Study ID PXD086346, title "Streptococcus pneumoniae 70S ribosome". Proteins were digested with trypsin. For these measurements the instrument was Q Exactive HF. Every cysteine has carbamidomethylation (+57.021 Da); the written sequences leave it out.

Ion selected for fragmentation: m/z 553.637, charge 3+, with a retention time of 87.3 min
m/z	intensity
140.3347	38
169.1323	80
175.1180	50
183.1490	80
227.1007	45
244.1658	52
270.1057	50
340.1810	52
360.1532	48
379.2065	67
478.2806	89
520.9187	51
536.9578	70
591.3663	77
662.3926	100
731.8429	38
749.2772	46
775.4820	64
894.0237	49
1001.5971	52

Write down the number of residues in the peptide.
15 residues in total.

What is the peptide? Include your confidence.
LMDVAQPELAIVFGR (0.99)

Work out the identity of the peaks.
y1	175.12
y3	379.21
y4	478.28
y5	591.37
y6	662.39
y7	775.48
y9	1001.60
b3	360.15
int(PE)	227.10

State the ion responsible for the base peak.
The peak at m/z 662.3926 comes from y6, that is, the last 6 residues (AIVFGR), charge 1+.